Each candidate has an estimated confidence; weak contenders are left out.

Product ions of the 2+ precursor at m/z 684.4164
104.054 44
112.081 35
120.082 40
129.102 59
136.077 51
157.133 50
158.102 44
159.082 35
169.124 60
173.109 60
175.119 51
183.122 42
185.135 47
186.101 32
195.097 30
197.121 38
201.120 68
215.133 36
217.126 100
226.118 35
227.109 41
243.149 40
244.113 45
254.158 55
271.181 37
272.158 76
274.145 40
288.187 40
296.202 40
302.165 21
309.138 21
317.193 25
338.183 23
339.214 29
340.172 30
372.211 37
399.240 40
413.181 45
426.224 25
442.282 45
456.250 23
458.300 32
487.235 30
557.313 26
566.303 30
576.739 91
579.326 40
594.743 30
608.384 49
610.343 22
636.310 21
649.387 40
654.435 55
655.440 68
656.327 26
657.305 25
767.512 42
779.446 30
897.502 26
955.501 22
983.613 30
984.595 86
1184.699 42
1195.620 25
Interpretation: LASISELPVVALR
Match confidence: very likely, 90%
Elemental formula: C62H110N16O18
Monoisotopic mass: 1366.8184 Da
Bonds covered: 5 of 12
Protein: Molybdopterin molybdenumtransferase (Cgl1196, Q8NR61)
Measured neutral mass: 1366.818 Da
Order not fixed by the main ion series: L1-S3, I4-E6, P8-V9, V10-L12
Annotation: [(157.133, "a2"), (175.119, "y1"), (271.181, "y2-NH3"), (272.158, "b3"), (458.300, "y4"), (654.435, "y6"), (767.512, "y7")]

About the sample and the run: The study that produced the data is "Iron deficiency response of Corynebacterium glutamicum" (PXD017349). The analysed material came from Corynebacterium glutamicum ATCC 13032. Conditions of this sample: strain: ATCC 13032; genotype: wild type; material: cells; medium: glucose minimal medium; time: late exponential phase; treatment: regular iron; dose: 36 µM iron. Proteolytic enzyme: trypsin. Instrument used: TripleTOF 6600.